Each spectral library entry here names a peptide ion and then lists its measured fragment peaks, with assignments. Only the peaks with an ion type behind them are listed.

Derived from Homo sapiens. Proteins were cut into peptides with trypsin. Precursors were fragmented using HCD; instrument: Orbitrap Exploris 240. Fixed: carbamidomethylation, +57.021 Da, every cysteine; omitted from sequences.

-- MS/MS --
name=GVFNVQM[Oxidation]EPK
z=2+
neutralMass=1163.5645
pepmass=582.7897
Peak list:
[101.071]=3 imm Q
[120.081]=100 imm F
[129.102]=68 a2
[130.086]=4 y1-NH3
[147.113]=5 y1
[157.097]=14 b2
[226.155]=6 y2-H2O
[234.124]=4 FN-CO internal
[244.165]=28 y2
[262.118]=27 FN internal
[304.166]=4 b3
[355.198]=10 y3-H2O
[361.187]=5 VFN internal
[405.144]=4 QM[Oxidation]E internal
[456.247]=4 y4-CH4SO
[520.244]=14 y4
[630.290]=8 y5-H2O
[631.277]=13 y5-NH3
[648.301]=18 y5
[683.371]=12 y6-CH4SO
[747.368]=22 y6
[797.413]=13 y7-CH4SO
[844.385]=4 y7-NH3
[861.411]=17 y7
[944.483]=9 y8-CH4SO
[1008.482]=9 y8
Posterior probability: 99%